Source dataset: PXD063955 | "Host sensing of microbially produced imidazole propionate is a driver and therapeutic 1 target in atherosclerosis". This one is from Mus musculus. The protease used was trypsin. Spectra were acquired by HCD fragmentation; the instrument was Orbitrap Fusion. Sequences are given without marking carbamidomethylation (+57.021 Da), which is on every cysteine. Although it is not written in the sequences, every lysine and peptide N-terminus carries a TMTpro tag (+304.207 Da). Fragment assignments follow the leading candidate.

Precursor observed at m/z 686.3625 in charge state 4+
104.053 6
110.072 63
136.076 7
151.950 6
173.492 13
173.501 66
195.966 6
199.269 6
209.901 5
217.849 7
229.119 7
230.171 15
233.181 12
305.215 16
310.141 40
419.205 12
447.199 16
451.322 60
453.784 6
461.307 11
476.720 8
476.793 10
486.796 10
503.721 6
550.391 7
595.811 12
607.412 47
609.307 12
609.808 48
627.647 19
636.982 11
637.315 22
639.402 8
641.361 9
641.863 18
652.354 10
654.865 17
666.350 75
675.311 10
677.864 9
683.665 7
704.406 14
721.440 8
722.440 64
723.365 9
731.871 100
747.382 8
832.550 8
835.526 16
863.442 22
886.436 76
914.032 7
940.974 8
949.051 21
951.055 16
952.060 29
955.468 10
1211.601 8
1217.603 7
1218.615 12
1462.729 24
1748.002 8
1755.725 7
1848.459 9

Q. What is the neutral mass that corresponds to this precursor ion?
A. 2741.421 Da, from (m/z − 1.00728) × 4.

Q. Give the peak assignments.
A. 451.32 y1 | 550.39 y2 | 607.41 y3 | 1218.62 b8 | 609.81 b8^2 | 666.35 b9^2 | 1462.73 b10 | 731.87 b10^2 | 886.44 b13^2 | 636.98 b14^3 | 310.14 int PPD | 447.20 int PPDH | 104.05 M immonium | 110.07 H immonium | 305.22 whole tag | 637.32 b14^3 isotope

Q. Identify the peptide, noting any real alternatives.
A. AANREENEIMPPDHLNGVK
Confidence: 90%
Next best: nothing close

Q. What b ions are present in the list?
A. b8, b9, b10, b13 and b14.

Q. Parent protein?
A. 45 kDa calcium-binding protein (Sdf4, Q61112), residues 47 to 65.

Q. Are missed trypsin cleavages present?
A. Uncut after R4; total 1.